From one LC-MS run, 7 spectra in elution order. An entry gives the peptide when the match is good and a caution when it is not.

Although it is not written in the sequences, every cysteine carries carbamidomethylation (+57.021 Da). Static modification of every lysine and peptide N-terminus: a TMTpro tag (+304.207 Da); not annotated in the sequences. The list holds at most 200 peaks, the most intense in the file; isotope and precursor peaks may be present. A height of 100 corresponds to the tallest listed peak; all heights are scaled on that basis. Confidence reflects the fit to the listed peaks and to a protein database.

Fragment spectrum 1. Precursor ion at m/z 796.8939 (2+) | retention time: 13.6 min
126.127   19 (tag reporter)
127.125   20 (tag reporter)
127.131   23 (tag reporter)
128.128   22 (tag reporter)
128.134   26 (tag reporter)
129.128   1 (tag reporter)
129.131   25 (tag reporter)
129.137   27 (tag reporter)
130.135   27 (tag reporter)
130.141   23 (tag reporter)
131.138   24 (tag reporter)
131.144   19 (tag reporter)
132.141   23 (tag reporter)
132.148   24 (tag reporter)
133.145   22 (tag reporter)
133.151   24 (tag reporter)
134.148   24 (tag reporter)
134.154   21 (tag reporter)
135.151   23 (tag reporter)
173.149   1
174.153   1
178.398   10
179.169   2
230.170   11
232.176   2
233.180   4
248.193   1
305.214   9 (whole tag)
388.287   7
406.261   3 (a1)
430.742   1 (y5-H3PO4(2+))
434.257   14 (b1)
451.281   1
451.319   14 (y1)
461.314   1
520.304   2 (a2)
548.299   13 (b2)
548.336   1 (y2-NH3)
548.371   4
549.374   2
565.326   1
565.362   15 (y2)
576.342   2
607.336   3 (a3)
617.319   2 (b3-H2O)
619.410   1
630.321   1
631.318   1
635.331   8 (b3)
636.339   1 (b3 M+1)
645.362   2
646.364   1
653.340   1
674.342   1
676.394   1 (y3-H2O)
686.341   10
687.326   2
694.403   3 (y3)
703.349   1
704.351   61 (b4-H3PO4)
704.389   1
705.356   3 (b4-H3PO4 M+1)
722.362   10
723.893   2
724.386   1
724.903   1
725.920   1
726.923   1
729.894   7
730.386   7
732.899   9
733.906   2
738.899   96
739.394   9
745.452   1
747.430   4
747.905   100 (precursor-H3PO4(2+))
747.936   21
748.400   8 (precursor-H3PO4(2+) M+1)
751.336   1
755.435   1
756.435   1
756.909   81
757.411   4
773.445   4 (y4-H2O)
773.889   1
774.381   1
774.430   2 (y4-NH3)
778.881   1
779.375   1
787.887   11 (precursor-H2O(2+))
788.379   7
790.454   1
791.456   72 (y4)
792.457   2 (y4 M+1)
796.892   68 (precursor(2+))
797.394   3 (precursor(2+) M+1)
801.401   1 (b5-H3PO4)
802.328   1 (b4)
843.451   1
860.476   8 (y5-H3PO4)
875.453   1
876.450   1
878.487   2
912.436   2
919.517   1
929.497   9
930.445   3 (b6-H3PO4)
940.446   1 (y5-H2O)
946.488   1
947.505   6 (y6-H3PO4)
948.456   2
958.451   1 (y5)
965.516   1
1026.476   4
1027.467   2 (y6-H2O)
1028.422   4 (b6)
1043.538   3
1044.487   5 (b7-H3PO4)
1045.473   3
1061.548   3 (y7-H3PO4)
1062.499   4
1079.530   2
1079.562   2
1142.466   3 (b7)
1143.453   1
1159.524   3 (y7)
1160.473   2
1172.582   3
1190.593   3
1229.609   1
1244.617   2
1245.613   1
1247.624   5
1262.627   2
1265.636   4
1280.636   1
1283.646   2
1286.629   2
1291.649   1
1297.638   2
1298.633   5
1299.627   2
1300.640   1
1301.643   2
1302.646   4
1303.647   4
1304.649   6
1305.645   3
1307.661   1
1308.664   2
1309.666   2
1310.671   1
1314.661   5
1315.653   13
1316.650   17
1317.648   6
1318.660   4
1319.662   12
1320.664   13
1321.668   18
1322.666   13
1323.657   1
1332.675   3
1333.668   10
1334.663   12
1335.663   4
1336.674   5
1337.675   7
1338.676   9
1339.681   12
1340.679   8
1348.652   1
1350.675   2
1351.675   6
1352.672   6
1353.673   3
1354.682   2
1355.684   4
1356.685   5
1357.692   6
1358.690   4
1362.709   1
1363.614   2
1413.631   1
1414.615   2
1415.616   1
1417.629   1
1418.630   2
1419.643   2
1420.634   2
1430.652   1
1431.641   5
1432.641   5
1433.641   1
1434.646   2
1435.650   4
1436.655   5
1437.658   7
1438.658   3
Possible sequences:
#1 ENSS(+79.97)PENK (98%)

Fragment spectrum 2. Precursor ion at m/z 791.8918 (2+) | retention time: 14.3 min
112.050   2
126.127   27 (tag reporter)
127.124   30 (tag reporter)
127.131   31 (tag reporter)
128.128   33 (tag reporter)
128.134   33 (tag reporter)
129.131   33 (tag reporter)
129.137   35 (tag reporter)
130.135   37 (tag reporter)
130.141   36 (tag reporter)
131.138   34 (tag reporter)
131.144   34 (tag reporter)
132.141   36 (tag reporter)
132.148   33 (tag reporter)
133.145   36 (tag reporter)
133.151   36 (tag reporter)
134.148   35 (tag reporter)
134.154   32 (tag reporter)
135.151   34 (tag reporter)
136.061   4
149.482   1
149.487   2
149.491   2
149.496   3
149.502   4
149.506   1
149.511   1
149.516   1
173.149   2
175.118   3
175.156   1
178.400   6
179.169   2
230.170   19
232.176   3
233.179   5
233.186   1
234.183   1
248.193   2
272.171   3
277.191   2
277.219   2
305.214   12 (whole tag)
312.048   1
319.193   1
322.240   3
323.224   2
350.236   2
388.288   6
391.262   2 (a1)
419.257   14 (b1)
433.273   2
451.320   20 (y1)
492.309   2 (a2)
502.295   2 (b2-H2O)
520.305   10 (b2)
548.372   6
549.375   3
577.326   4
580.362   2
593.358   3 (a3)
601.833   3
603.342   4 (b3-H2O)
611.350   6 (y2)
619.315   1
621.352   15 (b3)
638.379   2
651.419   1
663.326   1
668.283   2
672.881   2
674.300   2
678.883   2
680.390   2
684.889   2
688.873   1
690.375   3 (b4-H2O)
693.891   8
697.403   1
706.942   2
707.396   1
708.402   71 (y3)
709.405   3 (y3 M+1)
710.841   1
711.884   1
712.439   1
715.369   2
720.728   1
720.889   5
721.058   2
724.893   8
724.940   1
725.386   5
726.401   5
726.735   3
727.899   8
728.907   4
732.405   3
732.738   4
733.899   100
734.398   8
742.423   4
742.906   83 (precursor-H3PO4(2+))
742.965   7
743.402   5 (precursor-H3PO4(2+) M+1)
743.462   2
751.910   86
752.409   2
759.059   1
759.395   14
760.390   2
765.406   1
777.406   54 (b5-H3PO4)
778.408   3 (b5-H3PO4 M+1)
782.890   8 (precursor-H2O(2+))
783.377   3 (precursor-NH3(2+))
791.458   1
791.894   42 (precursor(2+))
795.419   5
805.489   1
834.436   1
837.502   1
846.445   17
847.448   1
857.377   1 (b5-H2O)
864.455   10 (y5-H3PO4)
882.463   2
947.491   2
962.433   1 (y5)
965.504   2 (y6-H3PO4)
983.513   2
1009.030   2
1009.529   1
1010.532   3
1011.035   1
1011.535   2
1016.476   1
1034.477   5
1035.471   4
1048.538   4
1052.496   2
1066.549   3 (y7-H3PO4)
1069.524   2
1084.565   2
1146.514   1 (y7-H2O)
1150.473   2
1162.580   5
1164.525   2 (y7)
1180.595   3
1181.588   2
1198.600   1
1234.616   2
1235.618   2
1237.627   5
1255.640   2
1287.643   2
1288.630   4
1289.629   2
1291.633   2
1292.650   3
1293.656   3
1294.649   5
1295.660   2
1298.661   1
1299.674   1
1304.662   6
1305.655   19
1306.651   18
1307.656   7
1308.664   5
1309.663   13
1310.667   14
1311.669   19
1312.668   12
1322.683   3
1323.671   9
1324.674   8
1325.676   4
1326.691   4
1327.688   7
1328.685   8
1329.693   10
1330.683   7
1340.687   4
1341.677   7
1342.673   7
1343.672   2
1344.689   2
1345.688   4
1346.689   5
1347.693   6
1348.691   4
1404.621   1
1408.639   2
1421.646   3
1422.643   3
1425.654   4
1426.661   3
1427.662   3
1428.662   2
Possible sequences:
#1 NTTSS(+79.97)PCK (80%)
#2 NTTS(+79.97)SPCK (15%)

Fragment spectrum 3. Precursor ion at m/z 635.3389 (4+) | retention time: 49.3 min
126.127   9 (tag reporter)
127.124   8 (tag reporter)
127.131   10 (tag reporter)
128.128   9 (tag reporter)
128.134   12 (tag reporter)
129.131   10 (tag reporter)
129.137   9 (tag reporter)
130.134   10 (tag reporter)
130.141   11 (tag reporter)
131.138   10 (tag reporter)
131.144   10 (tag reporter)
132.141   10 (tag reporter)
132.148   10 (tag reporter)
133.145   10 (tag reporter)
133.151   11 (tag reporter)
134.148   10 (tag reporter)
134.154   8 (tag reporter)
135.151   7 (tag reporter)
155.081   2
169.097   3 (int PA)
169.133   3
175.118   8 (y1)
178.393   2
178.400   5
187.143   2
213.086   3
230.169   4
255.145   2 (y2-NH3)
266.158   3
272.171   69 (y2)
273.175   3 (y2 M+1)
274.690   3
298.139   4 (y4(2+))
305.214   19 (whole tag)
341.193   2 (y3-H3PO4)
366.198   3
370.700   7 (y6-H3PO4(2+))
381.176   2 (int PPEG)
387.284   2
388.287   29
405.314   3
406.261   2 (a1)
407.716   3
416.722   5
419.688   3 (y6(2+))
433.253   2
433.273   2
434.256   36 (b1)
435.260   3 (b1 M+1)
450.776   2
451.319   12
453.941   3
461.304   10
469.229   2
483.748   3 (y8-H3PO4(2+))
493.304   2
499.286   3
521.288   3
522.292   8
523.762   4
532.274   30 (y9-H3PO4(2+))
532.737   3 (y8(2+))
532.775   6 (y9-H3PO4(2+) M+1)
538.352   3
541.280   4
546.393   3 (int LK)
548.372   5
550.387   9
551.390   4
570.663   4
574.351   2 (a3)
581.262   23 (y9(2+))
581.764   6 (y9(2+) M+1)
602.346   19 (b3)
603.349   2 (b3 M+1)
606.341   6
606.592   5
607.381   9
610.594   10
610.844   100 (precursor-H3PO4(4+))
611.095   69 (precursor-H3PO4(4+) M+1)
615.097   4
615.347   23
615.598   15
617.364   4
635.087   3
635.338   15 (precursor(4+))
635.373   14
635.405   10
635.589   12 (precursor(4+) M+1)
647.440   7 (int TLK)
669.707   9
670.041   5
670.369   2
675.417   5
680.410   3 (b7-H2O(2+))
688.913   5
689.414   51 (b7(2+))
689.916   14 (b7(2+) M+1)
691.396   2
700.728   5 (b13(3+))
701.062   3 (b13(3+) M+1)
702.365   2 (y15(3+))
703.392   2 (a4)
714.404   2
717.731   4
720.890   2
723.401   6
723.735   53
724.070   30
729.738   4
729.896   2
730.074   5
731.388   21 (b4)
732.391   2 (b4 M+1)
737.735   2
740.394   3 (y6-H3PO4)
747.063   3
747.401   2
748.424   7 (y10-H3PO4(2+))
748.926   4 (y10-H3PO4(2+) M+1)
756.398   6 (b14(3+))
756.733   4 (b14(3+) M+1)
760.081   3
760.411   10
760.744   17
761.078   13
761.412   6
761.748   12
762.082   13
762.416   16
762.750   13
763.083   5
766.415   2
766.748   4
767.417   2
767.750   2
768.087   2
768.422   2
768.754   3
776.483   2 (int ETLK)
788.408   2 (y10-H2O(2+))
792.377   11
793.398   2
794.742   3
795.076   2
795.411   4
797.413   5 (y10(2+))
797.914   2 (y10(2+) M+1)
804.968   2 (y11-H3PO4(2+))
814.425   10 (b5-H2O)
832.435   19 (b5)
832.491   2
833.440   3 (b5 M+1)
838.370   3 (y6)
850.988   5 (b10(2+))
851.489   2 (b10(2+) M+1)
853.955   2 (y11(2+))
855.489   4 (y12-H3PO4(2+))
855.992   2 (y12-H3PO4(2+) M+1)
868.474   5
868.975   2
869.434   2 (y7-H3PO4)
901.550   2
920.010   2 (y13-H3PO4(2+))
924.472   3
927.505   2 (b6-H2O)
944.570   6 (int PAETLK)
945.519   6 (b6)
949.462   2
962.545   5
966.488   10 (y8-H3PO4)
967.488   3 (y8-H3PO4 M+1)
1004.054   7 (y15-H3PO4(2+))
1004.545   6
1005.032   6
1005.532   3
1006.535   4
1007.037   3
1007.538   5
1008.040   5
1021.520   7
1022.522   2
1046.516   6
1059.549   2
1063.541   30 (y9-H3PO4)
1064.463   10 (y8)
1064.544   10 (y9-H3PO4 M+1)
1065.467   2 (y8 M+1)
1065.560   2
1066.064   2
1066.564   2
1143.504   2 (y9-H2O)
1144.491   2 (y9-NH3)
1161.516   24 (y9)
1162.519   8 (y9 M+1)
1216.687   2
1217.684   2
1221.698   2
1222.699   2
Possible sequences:
#1 EPAETLKPPEGWRS(+79.97)PR (99%)

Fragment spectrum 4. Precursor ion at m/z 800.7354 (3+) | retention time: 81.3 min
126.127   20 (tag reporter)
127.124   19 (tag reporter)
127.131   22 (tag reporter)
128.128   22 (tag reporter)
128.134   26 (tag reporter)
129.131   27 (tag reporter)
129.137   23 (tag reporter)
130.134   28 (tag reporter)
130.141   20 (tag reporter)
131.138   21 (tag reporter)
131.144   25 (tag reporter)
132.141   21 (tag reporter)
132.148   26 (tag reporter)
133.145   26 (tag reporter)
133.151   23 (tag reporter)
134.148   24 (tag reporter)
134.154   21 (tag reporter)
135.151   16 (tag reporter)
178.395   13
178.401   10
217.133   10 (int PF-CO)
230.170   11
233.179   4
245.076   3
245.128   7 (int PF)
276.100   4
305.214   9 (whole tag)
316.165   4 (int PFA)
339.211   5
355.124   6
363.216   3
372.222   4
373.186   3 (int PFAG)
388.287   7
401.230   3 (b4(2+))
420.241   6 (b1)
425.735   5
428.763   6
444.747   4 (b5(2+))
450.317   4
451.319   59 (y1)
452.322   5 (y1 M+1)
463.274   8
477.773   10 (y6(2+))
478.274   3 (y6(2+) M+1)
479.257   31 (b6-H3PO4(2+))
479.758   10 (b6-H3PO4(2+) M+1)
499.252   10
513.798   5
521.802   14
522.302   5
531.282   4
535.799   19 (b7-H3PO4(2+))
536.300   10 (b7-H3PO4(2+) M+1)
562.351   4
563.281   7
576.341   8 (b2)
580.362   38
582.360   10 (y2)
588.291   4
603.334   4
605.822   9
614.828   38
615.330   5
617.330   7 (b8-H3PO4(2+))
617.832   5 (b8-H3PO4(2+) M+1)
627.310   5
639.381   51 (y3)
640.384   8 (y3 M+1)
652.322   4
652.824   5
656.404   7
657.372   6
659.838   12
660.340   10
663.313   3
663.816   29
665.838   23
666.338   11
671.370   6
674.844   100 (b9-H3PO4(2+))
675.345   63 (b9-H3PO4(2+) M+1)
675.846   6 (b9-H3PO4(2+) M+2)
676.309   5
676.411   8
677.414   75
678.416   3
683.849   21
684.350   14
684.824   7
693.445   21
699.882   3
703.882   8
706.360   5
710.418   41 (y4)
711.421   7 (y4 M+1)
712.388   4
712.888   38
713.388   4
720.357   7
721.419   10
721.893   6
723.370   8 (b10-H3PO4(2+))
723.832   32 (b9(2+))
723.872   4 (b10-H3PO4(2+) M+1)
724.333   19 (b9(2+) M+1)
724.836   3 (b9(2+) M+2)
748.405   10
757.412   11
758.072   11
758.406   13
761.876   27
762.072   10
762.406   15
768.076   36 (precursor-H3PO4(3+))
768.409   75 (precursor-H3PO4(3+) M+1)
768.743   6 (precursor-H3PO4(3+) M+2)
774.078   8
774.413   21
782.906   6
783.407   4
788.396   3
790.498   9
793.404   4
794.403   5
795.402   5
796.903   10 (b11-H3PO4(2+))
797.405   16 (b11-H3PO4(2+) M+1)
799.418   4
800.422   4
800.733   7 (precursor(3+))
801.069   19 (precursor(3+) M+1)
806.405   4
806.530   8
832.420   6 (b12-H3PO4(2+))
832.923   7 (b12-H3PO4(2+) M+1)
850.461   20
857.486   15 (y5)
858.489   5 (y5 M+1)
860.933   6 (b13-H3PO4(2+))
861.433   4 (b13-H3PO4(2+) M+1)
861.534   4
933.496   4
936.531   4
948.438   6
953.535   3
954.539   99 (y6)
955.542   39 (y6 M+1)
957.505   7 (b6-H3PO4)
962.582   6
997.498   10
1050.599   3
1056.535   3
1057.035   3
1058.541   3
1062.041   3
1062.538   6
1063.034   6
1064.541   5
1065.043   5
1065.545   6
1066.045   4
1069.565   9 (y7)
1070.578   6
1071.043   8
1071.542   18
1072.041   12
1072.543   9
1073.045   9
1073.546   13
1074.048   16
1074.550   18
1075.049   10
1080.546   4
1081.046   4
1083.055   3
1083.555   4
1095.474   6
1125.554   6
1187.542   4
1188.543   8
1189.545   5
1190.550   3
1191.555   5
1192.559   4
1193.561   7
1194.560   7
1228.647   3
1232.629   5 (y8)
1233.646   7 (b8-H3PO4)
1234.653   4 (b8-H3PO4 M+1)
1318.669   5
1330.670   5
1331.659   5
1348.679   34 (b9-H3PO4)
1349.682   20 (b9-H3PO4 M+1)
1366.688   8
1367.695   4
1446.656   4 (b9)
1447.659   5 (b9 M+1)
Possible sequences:
#1 DRPQSS(+79.97)IYDPFAGMK (65%)
#2 DRPQS(+79.97)SIYDPFAGMK (30%)

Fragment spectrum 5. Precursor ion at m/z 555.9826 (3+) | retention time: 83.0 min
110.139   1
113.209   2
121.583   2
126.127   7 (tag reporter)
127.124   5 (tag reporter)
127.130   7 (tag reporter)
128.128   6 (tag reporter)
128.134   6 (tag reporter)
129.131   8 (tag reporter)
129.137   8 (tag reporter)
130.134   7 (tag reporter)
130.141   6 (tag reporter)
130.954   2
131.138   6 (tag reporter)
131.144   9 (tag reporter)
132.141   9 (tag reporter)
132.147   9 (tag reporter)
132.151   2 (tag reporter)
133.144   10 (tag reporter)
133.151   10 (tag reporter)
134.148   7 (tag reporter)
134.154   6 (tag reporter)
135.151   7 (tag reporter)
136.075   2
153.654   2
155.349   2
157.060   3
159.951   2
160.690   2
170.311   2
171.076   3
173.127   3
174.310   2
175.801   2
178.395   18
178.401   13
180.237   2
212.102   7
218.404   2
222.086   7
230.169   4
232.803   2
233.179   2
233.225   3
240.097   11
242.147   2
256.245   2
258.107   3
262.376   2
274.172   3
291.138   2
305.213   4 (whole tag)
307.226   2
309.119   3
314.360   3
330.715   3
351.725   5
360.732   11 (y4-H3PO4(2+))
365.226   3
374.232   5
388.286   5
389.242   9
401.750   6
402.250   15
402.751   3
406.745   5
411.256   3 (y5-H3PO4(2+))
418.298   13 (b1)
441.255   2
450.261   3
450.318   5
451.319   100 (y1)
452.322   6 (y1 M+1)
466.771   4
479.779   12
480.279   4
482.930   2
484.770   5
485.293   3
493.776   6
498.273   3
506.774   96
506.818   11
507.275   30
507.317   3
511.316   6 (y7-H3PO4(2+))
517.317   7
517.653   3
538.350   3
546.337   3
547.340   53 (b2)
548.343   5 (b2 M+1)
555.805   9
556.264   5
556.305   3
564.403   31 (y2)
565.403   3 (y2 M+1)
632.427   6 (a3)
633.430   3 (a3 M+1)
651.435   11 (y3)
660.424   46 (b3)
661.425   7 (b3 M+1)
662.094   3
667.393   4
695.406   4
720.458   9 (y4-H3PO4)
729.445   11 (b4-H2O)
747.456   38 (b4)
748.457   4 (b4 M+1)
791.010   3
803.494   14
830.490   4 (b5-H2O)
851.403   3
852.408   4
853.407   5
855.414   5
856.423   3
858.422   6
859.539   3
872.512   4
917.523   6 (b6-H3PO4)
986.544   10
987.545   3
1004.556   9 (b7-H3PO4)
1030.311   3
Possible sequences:
#1 LEISTS(+79.97)SLK (95%)

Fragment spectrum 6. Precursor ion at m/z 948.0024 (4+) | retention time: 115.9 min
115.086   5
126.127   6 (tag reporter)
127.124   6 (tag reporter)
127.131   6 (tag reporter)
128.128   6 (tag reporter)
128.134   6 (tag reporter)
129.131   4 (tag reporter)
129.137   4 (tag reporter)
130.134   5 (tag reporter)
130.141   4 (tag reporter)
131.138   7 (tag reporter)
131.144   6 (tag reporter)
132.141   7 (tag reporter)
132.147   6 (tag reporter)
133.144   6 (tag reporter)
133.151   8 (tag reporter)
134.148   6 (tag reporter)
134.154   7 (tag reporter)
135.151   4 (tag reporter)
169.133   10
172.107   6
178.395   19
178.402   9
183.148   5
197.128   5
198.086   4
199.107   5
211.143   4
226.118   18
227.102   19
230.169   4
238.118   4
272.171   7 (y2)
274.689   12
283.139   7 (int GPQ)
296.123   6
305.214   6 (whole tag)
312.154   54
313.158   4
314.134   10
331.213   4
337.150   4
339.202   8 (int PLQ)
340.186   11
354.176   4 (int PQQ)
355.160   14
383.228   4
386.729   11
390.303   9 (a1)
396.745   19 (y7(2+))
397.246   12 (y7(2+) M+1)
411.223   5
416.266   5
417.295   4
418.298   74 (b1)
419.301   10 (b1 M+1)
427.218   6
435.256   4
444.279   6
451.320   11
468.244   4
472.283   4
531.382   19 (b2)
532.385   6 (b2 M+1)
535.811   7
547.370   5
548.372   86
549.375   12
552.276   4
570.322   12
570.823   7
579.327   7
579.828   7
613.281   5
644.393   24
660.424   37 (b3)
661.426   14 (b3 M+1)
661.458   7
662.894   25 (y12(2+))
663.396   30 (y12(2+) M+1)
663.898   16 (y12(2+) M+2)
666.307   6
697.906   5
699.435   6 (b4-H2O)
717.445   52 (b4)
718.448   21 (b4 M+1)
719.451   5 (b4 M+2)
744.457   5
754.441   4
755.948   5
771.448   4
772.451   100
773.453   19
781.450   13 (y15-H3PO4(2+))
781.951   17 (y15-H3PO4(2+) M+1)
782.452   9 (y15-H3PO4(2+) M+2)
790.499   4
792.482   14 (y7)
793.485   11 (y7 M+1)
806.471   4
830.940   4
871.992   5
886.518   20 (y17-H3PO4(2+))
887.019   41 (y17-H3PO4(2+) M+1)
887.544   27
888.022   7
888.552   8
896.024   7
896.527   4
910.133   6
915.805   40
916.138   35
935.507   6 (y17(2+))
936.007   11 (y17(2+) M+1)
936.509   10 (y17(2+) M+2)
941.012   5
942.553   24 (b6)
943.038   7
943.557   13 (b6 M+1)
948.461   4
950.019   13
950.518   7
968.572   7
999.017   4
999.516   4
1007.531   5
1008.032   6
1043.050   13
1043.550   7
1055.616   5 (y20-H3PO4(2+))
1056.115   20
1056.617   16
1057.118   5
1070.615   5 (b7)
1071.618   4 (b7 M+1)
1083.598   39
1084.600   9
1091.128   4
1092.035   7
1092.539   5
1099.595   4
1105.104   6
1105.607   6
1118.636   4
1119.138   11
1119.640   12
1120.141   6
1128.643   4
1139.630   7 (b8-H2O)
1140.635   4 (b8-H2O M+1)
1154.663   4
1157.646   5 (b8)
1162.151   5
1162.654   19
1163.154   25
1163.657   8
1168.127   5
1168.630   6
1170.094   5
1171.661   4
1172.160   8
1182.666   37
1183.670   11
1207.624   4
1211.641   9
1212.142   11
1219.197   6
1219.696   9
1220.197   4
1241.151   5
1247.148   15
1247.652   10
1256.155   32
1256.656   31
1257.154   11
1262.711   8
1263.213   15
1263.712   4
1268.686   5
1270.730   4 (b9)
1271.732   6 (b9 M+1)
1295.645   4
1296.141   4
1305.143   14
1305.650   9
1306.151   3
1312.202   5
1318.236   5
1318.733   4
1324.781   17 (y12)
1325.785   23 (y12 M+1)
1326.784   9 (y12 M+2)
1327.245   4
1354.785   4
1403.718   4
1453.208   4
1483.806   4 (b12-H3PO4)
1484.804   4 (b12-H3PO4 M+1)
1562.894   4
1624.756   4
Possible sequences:
#1 ILEGPQQSLSGS(+79.97)PLQPIPAS(+79.97)PPPQIPPGLRPR (75%)
#2 ILEGPQQSLS(+79.97)GSPLQPIPAS(+79.97)PPPQIPPGLRPR (15%)

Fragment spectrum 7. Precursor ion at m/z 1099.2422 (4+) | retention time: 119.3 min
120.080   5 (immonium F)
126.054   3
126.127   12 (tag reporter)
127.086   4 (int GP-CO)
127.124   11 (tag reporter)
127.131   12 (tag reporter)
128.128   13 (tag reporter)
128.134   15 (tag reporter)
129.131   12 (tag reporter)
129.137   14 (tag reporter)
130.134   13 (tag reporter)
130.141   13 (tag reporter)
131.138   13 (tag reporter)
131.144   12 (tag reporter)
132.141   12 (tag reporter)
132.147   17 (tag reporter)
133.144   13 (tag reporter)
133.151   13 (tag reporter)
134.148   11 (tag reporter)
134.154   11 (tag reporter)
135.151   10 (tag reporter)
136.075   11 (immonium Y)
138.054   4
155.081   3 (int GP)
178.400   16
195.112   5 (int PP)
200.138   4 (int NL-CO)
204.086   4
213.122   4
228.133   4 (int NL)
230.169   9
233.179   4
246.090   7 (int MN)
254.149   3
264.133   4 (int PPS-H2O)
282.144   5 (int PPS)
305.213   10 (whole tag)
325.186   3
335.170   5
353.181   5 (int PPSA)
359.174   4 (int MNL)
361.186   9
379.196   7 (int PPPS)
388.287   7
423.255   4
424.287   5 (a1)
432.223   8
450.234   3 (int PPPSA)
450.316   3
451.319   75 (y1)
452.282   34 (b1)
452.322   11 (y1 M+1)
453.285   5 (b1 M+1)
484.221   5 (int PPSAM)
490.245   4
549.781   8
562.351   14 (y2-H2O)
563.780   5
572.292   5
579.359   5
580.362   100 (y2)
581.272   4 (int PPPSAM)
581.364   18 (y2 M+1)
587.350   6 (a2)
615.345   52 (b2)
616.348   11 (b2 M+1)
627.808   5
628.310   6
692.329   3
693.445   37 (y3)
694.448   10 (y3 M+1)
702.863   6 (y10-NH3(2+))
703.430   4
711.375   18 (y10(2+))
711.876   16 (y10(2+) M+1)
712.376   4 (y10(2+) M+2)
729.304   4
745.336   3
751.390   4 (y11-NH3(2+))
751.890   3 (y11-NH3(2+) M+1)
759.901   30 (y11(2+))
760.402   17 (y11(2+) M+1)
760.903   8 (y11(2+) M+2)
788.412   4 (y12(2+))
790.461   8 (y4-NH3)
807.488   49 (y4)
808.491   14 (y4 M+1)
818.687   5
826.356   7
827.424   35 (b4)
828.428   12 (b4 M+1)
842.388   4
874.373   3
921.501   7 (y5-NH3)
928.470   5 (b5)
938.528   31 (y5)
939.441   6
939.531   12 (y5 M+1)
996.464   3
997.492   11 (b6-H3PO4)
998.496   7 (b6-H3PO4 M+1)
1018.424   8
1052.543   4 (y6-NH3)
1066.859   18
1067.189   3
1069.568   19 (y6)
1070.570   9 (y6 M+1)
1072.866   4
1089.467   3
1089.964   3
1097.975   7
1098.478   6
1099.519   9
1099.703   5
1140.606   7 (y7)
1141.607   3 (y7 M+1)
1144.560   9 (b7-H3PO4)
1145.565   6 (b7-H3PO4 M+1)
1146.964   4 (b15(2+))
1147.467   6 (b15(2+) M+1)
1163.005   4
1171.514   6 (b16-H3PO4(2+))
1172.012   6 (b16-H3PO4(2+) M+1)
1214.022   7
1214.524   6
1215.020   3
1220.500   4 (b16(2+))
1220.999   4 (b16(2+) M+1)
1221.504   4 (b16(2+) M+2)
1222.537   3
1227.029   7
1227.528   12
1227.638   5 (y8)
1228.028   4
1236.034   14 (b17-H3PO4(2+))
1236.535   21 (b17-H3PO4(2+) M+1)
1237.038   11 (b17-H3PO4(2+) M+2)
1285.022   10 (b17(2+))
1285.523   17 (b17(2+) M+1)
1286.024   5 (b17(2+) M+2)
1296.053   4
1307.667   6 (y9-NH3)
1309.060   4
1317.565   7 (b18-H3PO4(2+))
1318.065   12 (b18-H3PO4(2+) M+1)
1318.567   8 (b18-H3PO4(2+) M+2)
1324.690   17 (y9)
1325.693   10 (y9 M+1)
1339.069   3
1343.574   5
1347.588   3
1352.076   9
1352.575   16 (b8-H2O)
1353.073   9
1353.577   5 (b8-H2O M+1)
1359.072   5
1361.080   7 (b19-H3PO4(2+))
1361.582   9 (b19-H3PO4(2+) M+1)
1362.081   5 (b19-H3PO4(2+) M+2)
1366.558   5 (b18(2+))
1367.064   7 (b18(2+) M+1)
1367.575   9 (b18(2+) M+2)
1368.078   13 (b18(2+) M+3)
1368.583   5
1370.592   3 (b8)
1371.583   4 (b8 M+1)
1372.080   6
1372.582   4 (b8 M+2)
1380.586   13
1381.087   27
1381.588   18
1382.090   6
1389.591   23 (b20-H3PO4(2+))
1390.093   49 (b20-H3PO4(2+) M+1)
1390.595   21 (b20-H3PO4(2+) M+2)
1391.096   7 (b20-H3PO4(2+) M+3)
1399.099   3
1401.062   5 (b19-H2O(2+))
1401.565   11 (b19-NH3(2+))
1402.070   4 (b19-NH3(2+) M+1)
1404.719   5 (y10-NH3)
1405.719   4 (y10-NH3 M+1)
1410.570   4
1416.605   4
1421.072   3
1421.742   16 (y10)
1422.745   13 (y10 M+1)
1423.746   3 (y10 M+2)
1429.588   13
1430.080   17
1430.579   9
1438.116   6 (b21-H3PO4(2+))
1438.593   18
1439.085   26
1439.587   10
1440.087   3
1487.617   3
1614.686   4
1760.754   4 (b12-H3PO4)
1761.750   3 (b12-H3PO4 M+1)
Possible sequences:
#1 FYPDTS(+79.97)FQEDEDYRDFEYSGPPPSAMMNLEK (95%)

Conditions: The biological source of the sample is Homo sapiens. The study examines the dependency of acute leukemia cells on noncanonical PI3Kγ signaling, including PAK1 as a substrate, and the effects of the PI3Kγ inhibitor eganelisib. These runs are two injections of one TMTpro-18plex multiplexed phosphopeptide-enriched sample, so the conditions are mixed within each run. Conditions of this sample: extract: phosphopeptide enrichment (Fe-NTA). The protease used was trypsin. The measurements used Orbitrap Fusion Lumos as the mass spectrometer and HCD for fragmentation.